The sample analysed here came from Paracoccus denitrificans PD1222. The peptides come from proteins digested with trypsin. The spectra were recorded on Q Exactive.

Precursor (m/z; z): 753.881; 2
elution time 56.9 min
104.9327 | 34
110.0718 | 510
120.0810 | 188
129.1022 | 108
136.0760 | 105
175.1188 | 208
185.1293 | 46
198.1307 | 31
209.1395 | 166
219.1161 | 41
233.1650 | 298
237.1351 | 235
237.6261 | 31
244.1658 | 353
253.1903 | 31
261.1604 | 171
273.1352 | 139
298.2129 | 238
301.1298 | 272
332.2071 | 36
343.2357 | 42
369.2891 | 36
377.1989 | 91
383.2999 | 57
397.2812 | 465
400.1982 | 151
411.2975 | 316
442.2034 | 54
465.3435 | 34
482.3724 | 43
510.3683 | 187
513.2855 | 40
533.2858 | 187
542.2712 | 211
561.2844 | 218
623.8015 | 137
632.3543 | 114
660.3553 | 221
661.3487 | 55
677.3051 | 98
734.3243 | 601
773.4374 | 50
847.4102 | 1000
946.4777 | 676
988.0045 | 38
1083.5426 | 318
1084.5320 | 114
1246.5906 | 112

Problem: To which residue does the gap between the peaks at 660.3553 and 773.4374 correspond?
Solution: It works out to 113.0821, which fits leucine or isoleucine (L/I) (residue mass 113.0841).

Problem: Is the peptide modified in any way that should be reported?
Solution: Modifications to report: none.

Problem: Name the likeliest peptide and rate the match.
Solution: FLYHVLGNGEAMR
Posterior probability: 99%

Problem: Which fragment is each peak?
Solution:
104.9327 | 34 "unknown"
110.0718 | 510 "immonium H"
120.0810 | 188 "immonium F"
129.1022 | 108 "unknown"
136.0760 | 105 "immonium Y"
175.1188 | 208 "y1+"
185.1293 | 46 "unknown"
198.1307 | 31 "unknown"
209.1395 | 166 "internal HV-CO"
219.1161 | 41 "unknown"
233.1650 | 298 "a2+"
237.1351 | 235 "internal HV"
237.6261 | 31 "unknown"
244.1658 | 353 "unknown"
253.1903 | 31 "unknown"
261.1604 | 171 "b2+"
273.1352 | 139 "internal YH-CO"
298.2129 | 238 "unknown"
301.1298 | 272 "internal YH"
332.2071 | 36 "unknown"
343.2357 | 42 "unknown"
369.2891 | 36 "unknown"
377.1989 | 91 "y3+"
383.2999 | 57 "unknown"
397.2812 | 465 "unknown"
400.1982 | 151 "internal YHV"
411.2975 | 316 "unknown"
442.2034 | 54 "unknown"
465.3435 | 34 "unknown"
482.3724 | 43 "unknown"
510.3683 | 187 "unknown"
513.2855 | 40 "internal LYHV"
533.2858 | 187 "a4+"
542.2712 | 211 "y10++"
561.2844 | 218 "b4+"
623.8015 | 137 "y11++"
632.3543 | 114 "a5+"
660.3553 | 221 "b5+"
661.3487 | 55 "unknown"
677.3051 | 98 "y6+"
734.3243 | 601 "y7+"
773.4374 | 50 "b6+"
847.4102 | 1000 "y8+"
946.4777 | 676 "y9+"
988.0045 | 38 "unknown"
1083.5426 | 318 "y10+"
1084.5320 | 114 "unknown"
1246.5906 | 112 "y11+"

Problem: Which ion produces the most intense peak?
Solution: The ion y8+ accounts for m/z 847.4102: the last 8 residues (LGNGEAMR), charge 1+.

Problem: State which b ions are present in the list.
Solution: b2, b4, b5 and b6.

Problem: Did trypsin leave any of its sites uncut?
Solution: No, none.

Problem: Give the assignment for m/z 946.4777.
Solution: For m/z 946.4777, the assignment is y9+: the last 9 residues (VLGNGEAMR), charge 1+.